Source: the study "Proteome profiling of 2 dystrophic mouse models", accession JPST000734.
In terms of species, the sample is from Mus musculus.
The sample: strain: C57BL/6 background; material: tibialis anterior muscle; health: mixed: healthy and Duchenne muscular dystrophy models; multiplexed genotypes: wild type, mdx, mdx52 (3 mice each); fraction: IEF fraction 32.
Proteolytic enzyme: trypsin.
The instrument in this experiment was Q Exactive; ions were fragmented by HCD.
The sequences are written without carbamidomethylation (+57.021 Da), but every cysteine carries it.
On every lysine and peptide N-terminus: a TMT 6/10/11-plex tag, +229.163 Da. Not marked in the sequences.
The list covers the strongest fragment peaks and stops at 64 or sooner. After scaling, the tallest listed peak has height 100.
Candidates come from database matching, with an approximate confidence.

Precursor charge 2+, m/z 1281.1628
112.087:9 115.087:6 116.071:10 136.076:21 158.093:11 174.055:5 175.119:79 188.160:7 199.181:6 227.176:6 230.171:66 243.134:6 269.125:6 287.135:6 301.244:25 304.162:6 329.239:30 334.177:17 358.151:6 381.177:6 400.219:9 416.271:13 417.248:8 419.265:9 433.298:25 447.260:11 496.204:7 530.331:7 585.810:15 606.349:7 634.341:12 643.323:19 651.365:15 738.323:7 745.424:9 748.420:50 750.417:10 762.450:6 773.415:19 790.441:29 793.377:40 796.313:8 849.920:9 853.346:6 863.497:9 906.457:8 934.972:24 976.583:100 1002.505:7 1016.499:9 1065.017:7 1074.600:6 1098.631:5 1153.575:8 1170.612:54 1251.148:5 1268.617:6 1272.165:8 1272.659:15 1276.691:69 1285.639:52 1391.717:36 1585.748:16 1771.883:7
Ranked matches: {"VSW(diox)RPPADDGGADILGYILER": "high"}
Calculated monoisotopic mass: 2560.3125 Da
Intensity explained: 79%
Protein's organism: Mus musculus
Measured neutral mass: 2560.311 Da
Order not shown by the fragments: P5-D8, G10-D13
Fragment ions:
- y8, 976.583
- y1, 175.119
- y12, 1276.691
- whole tag, 230.171
- b8, 1170.612
- b9, 1285.639
- b13(2+), 793.377
- y13, 1391.717
- b1, 329.239
- b4, 790.441
- a1, 301.244
- b16(2+), 934.972
- immonium Y, 136.076
- b4-NH3, 773.415
- int. LGY, 334.177
- b13, 1585.748
- prec-NH3(2+), 1272.659
- b2, 416.271
- b3, 634.341
- int. ILGY, 447.260
- y1-NH3, 158.093
- y6, 750.417
- y3-NH3, 400.219
- b17(2+), 1016.499
- b14(2+), 849.920
- y7, 863.497
- immonium R-NH3, 112.087
- prec-H2O(2+), 1272.165
- b15(2+), 906.457
- y3, 417.248
- y17, 1771.883
- y19-NH3(2+), 1065.017
- y4, 530.331
- a3, 606.349
- int. PPADD, 496.204
- int. LE, 243.134
- b9-NH3, 1268.617
- y2-NH3, 287.135
- int. PPAD, 381.177
- a4, 762.450
- int. IL, 227.176
- y2, 304.162
- int. IL-CO, 199.181